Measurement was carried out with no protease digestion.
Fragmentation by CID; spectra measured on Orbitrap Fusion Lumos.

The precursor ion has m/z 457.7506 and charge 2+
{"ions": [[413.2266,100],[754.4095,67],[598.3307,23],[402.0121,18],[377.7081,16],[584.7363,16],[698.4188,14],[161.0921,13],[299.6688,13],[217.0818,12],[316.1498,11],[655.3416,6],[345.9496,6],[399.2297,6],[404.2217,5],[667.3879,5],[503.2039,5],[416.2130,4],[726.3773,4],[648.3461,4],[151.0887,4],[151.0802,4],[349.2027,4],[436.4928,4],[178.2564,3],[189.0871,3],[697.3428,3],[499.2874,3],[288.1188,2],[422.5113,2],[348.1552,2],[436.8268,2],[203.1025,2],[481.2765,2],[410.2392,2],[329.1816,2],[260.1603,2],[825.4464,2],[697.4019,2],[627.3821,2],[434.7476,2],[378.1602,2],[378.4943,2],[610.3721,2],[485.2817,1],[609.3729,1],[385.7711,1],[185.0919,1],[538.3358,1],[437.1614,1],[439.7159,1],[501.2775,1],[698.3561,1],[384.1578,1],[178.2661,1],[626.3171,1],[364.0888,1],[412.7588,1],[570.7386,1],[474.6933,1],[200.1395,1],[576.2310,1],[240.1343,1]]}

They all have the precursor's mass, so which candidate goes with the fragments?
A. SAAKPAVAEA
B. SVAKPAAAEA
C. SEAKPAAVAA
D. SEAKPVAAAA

(C)
Number of matched b and y ions: 2 for A, 3 for B, 13 for C and 11 for D.

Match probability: 0.99
Fragment annotation: 161.09: y2, 189.09: a2, 200.14: internal AK, 217.08: b2, 240.13: internal PAA, 260.16: y3, 288.12: b3, 329.18: internal EAK, 377.71: b8++, 404.22: b9-H2O++, 410.24: internal PAAVA, 413.23: b9++, 416.21: b4, 499.29: y6, 627.38: y7, 655.34: b7, 698.42: y8, 754.41: b8, 825.45: b9